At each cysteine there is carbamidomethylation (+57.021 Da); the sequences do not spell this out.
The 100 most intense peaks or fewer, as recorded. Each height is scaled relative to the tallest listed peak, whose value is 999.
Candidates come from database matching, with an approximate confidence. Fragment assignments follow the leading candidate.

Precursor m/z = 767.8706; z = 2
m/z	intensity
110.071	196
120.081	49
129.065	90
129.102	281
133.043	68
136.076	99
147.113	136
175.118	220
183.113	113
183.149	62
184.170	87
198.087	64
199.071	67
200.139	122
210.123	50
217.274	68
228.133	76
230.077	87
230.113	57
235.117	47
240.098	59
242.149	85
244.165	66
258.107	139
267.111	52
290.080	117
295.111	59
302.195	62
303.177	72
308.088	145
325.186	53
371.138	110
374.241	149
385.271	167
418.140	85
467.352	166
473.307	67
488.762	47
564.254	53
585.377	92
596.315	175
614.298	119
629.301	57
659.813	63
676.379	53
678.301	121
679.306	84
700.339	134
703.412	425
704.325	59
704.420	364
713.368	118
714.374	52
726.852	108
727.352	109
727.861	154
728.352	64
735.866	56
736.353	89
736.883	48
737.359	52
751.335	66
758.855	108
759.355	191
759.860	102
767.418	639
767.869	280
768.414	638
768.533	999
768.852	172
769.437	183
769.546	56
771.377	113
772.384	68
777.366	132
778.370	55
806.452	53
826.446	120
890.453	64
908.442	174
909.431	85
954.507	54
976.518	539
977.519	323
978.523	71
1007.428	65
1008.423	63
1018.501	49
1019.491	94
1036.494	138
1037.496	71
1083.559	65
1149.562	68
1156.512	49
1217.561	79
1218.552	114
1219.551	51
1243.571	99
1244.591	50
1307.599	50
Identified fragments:
ion	m/z
y1	175.118
y2	303.177
y4	629.301
y5	700.339
y6	771.377
y7	908.442
y8	1036.494
b2	129.065
b3	258.107
b3-H2O	240.098
a3	230.113
precursor-NH3 2+	759.355
precursor 2+	767.869
imm. H	110.071
imm. Y	136.076
precursor-NH3 2+ iso1	759.860
y6 iso1	772.384
y8 iso1	1037.496
Call: GAEQLQHAAYYQR
Probability correct: 99%
Theoretical neutral mass: 1533.7324 Da; Backbone bonds with an ion: 9 of 12; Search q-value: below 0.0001; Organism: Danio rerio; Observed mass: 1533.727 Da; Residues whose order the peaks leave open: G1-A2, Q4-L5

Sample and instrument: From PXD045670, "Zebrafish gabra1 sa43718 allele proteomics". Organism: Danio rerio. Peptides were produced with trypsin as the protease. Instrument | Q Exactive.